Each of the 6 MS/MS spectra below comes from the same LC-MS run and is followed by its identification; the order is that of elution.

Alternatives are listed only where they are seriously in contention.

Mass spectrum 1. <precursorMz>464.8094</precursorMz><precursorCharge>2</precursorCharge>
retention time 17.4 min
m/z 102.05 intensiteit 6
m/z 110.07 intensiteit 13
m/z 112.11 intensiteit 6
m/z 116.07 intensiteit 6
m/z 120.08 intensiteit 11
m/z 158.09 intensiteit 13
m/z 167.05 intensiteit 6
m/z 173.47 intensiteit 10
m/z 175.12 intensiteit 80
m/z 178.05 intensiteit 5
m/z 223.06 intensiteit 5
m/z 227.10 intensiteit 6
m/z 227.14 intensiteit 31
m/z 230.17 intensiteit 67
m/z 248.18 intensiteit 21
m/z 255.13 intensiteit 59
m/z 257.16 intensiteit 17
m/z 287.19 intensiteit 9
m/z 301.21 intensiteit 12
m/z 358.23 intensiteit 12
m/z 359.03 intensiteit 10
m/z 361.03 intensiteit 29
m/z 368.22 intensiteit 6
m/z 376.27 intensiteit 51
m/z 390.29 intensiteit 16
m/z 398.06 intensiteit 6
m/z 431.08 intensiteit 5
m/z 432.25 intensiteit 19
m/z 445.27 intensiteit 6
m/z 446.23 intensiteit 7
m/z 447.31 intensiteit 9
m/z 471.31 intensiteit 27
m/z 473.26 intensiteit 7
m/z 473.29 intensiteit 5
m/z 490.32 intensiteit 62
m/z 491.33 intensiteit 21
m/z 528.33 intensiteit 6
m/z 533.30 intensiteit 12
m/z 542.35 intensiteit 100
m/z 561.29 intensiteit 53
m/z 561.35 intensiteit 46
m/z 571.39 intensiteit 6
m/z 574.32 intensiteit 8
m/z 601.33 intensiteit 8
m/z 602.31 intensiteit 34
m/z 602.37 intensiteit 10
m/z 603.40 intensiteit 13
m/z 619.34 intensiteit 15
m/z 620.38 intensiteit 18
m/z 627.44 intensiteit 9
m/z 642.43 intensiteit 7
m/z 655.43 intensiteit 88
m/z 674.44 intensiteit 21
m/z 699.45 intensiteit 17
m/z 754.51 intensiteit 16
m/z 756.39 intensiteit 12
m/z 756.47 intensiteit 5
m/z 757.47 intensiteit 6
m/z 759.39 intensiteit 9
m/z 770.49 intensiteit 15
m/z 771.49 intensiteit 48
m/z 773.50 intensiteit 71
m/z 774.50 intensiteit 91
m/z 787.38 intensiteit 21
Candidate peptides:
1. [+229.1629]-GAIALVR (98%)
Mass error: -2.8 ppm
Share of listed intensity explained: 31%
Protein match: Carboxypeptidase-like protein (CTHT_0035720, G0S708)
Protein's organism: Chaetomium thermophilum
Neutral mass: 927.604 Da
Annotated peaks:
- 158.09: y1-NH3
- 175.12: y1
- 230.17: cleaved tag
- 257.16: y2-NH3
- 287.19: b1
- 358.23: b2
- 471.31: b3
- 542.35: b4
- 571.39: y5
- 627.44: a5
- 642.43: y6
- 655.43: b5
- 754.51: b6

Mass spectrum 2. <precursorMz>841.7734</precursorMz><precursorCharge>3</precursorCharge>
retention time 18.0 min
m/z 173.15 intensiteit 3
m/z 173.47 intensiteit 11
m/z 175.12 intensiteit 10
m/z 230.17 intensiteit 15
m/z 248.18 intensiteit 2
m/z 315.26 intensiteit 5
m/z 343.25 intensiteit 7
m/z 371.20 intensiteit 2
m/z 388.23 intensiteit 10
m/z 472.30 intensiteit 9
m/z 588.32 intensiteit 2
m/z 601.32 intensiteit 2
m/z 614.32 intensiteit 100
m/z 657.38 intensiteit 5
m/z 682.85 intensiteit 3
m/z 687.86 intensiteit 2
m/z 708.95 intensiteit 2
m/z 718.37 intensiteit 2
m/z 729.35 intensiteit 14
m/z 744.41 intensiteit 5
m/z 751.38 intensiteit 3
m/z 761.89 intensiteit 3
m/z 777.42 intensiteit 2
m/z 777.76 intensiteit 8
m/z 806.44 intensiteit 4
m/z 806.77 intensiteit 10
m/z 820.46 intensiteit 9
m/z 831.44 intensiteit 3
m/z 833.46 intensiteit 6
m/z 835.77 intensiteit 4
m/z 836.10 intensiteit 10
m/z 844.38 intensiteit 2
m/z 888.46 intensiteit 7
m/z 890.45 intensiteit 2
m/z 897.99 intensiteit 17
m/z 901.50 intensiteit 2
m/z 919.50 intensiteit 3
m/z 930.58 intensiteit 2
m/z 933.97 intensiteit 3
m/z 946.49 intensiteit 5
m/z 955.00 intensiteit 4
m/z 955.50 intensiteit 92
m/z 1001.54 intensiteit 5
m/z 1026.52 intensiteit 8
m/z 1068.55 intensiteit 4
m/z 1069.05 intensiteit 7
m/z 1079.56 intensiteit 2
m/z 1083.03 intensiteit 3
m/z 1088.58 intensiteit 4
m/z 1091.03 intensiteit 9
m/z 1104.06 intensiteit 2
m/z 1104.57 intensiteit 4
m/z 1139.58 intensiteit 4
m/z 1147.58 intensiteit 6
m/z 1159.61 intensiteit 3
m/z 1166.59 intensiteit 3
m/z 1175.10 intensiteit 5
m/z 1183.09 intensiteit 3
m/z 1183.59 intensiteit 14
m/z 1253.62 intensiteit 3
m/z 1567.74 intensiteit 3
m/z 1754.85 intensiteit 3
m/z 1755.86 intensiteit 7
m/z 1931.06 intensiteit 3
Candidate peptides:
1. [+229.1629]-IEGQSSGLSAYK[+229.1629]DDPEAAAR (99%)
Mass error: -1.4 ppm
Share of listed intensity explained: 76%
Protein match: guanosine-diphosphatase (CTHT_0066010, G0SGE3)
Protein's organism: Chaetomium thermophilum
Neutral mass: 2522.298 Da
Annotated peaks:
- 175.12: y1
- 230.17: cleaved tag
- 315.26: a1
- 343.25: b1
- 371.20: y4-NH3
- 388.23: y4
- 472.30: b2
- 588.32: int K[+229.1629]DD
- 601.32: y9++
- 614.32: y6
- 657.38: b4
- 682.85: y10++
- 718.37: y11++
- 729.35: y7
- 744.41: b5
- 751.38: int YK[+229.1629]DD
- 761.89: y12++
- 831.44: b6
- 835.77: parent-H2O+++
- 836.10: parent-NH3+++
- 844.38: y8
- 888.46: b7
- 890.45: y15++
- 897.99: b13++
- 933.97: y16++
- 946.49: b14-H2O++
- 955.50: b14++
- 1001.54: b8
- 1026.52: y18++
- 1068.55: b16++
- 1069.05: b16++ M+1
- 1088.58: b9
- 1091.03: y19++
- 1104.06: b17++
- 1139.58: b18++
- 1159.61: b10
- 1166.59: b19-NH3++
- 1175.10: b19++

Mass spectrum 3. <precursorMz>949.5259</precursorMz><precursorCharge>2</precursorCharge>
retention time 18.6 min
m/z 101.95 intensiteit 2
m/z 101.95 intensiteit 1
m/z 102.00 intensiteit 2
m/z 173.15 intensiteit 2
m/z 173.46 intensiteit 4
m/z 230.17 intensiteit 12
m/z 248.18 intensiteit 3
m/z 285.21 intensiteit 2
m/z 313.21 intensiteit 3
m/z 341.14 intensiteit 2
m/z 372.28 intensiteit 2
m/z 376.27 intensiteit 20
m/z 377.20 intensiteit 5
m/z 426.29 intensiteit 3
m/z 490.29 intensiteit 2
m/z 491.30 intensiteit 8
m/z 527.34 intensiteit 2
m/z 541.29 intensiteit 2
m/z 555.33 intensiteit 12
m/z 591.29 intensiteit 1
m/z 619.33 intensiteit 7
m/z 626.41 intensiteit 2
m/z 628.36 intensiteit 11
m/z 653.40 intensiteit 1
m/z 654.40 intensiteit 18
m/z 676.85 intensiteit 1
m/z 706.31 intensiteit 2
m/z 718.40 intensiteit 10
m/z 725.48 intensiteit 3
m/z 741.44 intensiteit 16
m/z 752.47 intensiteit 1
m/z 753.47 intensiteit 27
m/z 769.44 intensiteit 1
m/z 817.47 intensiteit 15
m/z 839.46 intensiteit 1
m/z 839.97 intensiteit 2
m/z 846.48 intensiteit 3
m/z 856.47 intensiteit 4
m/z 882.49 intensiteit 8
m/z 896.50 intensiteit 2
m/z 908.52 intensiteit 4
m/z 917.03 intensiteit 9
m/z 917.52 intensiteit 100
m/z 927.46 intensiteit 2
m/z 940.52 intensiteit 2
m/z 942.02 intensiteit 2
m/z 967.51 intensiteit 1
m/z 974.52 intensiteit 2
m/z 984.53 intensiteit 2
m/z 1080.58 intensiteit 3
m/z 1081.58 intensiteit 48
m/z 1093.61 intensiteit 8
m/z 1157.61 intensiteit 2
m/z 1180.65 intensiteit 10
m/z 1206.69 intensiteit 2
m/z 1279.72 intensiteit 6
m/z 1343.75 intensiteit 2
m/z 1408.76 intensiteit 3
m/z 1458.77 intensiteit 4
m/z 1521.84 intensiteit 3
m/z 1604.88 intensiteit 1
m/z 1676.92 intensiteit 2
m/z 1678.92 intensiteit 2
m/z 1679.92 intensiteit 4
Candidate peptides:
1. [+229.1629]-M[+15.9949]LEVVPQDIHDK[+229.1629] (99%)
Mass error: -0.6 ppm
Share of listed intensity explained: 82%
Protein match: Fructose-1,6-bisphosphatase (CTHT_0042460, G0SAJ0)
Protein's organism: Chaetomium thermophilum
Neutral mass: 1897.037 Da
Annotated peaks:
- 230.17: cleaved tag
- 341.14: int PQD
- 376.27: y1
- 377.20: b1
- 426.29: b2-CH4SO
- 490.29: b2
- 491.30: y2
- 541.29: y7++
- 555.33: b3-CH4SO
- 591.29: int PQDIH
- 619.33: b3
- 628.36: y3
- 654.40: b4-CH4SO
- 706.31: int PQDIHD
- 718.40: b4
- 741.44: y4
- 753.47: b5-CH4SO
- 817.47: b5
- 856.47: y5
- 917.52: parent-CH4SO++
- 940.52: parent-H2O++
- 967.51: y6-NH3
- 984.53: y6
- 1081.58: y7
- 1093.61: b8-CH4SO
- 1157.61: b8
- 1180.65: y8
- 1206.69: b9-CH4SO
- 1279.72: y9
- 1343.75: b10-CH4SO
- 1408.76: y10
- 1458.77: b11-CH4SO
- 1521.84: y11

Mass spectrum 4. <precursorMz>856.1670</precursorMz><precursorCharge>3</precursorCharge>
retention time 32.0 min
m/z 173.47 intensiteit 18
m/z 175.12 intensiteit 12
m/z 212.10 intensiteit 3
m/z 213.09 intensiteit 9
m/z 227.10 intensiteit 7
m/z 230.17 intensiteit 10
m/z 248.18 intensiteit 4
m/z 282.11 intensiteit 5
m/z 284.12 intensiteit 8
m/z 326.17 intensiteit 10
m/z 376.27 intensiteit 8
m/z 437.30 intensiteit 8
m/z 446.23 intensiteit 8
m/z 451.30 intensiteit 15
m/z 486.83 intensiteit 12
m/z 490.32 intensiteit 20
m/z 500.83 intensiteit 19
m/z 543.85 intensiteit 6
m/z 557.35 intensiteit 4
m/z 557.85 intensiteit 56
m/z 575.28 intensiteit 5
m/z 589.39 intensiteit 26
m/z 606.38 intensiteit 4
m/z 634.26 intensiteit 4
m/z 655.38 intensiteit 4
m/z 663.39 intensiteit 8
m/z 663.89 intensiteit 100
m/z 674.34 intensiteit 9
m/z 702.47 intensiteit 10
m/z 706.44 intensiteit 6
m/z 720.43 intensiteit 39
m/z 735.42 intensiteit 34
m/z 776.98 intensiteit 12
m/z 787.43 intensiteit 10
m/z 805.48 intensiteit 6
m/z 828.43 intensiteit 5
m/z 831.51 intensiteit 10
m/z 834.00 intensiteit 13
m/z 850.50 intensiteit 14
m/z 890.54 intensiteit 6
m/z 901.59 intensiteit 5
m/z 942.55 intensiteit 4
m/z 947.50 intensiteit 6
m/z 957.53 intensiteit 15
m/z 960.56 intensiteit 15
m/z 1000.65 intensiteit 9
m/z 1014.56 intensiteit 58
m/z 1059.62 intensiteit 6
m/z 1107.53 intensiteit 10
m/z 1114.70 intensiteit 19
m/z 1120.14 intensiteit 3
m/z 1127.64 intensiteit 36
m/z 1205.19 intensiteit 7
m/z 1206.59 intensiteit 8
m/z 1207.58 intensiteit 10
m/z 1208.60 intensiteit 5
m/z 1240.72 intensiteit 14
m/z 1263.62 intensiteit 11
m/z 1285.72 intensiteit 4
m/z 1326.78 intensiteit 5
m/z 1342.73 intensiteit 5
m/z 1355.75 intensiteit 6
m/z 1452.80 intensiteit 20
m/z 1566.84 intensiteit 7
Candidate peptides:
1. [+229.1629]-VK[+229.1629]NTVNPDIIGGLIVEVGDR (99%)
Mass error: -4.1 ppm
Share of listed intensity explained: 65%
Protein match: ATP synthase subunit 5, mitochondrial (CTHT_0005850, G0RY90)
Protein's organism: Chaetomium thermophilum
Neutral mass: 2565.479 Da
Annotated peaks:
- 175.12: y1
- 212.10: int NP
- 213.09: int PD
- 230.17: cleaved tag
- 326.17: int PDI
- 446.23: y4
- 451.30: b4++
- 500.83: b5++
- 557.85: b6++
- 575.28: y5
- 606.38: b7++
- 655.38: b8-NH3++
- 663.89: b8++
- 674.34: y6
- 720.43: b9++
- 776.98: b10++
- 787.43: y7
- 805.48: b11++
- 834.00: b12++
- 850.50: parent-NH3+++
- 890.54: b13++
- 901.59: b4
- 957.53: y9
- 1000.65: b5
- 1014.56: y10
- 1114.70: b6
- 1127.64: y11
- 1240.72: y12
- 1326.78: b8
- 1355.75: y13
- 1452.80: y14
- 1566.84: y15

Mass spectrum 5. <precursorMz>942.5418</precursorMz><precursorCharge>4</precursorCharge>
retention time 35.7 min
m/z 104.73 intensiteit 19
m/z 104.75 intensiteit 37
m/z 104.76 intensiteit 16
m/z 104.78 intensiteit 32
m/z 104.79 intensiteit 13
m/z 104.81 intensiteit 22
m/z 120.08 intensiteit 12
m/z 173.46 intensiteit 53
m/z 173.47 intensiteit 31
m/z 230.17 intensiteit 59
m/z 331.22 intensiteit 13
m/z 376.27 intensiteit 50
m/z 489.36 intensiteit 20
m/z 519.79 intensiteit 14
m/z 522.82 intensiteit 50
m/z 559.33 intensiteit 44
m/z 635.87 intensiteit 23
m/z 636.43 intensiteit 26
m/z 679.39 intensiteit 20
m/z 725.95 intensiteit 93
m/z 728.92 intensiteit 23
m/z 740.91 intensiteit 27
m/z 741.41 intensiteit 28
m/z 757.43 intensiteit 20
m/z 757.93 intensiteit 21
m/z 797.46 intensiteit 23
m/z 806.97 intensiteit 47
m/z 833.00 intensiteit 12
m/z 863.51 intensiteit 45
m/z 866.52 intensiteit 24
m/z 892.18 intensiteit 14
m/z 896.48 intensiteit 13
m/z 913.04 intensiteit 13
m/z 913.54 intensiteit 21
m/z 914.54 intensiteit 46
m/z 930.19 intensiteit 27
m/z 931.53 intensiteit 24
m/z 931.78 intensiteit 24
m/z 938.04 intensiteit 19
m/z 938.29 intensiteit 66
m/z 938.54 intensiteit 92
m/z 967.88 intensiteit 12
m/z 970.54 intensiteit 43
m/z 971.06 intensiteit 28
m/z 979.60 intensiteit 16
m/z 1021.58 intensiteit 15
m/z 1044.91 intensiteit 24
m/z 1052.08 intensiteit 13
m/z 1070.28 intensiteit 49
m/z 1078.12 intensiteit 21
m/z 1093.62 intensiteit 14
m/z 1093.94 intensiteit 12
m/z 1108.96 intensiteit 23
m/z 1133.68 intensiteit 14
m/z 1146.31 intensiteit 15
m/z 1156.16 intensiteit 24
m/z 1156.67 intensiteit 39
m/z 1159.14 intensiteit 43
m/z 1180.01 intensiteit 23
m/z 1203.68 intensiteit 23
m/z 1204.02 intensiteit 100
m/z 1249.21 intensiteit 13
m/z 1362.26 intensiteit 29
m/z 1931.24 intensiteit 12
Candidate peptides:
1. [+229.1629]-TLDAGK[+229.1629]PESVGVIVDYVDK[+229.1629]NLTEFIK[+229.1629] (99%)
Mass error: -5.3 ppm
Share of listed intensity explained: 64%
Protein match: Peptide hydrolase (CTHT_0036100, G0S799)
Protein's organism: Chaetomium thermophilum
Neutral mass: 3766.138 Da
Annotated peaks:
- 120.08: Imm-F
- 230.17: cleaved tag
- 331.22: b1
- 376.27: y1
- 489.36: y2
- 522.82: b6++
- 559.33: b3
- 635.87: b8++
- 636.43: y3
- 679.39: b9++
- 725.95: y8++
- 728.92: b10++
- 757.43: b11++
- 757.93: b11++ M+1
- 806.97: b12++
- 833.00: y10++
- 863.51: b13++
- 866.52: y5
- 892.18: b19+++
- 913.04: b14++
- 913.54: b14++ M+1
- 914.54: y11++
- 930.19: b20+++
- 938.04: parent-H2O++++
- 938.29: parent-NH3++++
- 938.54: parent-NH3++++ M+1
- 967.88: b21+++
- 979.60: y6
- 1021.58: y13++
- 1052.08: b16++
- 1070.28: y23+++
- 1078.12: y14++
- 1093.62: b24+++
- 1146.31: y25+++
- 1156.16: y16++
- 1156.67: y16++ M+1
- 1159.14: b18++
- 1249.21: y18++
- 1362.26: y20++

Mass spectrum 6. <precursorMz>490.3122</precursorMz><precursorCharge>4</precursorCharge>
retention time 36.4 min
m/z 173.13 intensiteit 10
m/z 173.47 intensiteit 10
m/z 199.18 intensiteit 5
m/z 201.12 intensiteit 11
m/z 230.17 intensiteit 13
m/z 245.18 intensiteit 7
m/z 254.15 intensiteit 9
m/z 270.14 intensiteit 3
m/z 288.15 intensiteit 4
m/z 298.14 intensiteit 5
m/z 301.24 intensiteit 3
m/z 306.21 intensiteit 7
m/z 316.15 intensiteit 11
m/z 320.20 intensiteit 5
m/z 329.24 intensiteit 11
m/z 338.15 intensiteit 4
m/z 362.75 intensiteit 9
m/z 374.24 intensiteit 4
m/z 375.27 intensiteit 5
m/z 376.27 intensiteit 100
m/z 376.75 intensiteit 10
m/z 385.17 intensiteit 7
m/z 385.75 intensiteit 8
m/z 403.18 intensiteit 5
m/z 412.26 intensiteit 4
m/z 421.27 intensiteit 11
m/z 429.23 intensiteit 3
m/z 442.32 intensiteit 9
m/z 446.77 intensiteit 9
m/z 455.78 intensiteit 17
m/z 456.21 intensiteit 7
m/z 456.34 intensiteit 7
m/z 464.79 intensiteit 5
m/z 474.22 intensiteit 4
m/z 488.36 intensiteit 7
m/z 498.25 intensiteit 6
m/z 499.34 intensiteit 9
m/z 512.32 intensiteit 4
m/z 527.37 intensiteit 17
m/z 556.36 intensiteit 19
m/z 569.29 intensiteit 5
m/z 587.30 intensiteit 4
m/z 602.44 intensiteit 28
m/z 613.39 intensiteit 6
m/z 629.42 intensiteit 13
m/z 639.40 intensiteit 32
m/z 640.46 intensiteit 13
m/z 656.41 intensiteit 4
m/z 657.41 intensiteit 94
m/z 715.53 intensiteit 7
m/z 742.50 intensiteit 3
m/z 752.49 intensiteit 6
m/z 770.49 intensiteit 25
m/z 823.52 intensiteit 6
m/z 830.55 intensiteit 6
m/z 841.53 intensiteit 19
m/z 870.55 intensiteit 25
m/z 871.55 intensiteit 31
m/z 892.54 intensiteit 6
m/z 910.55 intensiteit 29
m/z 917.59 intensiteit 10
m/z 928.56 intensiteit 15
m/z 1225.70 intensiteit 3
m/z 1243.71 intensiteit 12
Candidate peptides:
1. [+229.1629]-VIGGTIASLSDLILK[+229.1629] (99%)
Mass error: -1.6 ppm
Share of listed intensity explained: 66%
Protein match: Glutathione S-transferase-like protein (CTHT_0066360, G0SGH6)
Protein's organism: Chaetomium thermophilum
Neutral mass: 1957.220 Da
Annotated peaks:
- 173.13: int SL-CO
- 201.12: int SL
- 230.17: cleaved tag
- 245.18: y2++
- 270.14: int SLS-H2O
- 288.15: int SLS
- 298.14: int LSD-H2O
- 301.24: a1
- 316.15: int LSD
- 329.24: b1
- 376.27: y1
- 403.18: int SLSD
- 429.23: int LSDL
- 442.32: b2
- 499.34: b3
- 556.36: b4
- 602.44: y3
- 629.42: a5
- 639.40: b5-H2O
- 657.41: b5
- 715.53: y4
- 742.50: a6
- 752.49: b6-H2O
- 770.49: b6
- 823.52: b7-H2O
- 830.55: y5
- 841.53: b7
- 910.55: b8-H2O
- 917.59: y6
- 928.56: b8
- 1225.70: b11-H2O
- 1243.71: b11

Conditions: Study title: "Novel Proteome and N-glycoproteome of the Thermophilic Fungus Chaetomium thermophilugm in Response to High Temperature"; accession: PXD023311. The biological source of the sample is Thermochaetoides thermophila. Recorded for this sample: strain: CGMCC 3.17990; material: mycelium; medium: CCM medium; time: 3 days growth; temperature: 30, 50 and 55 °C mixed in one TMT set; fraction: 11. enzyme=trypsin. These are HCD spectra acquired on Q Exactive Plus.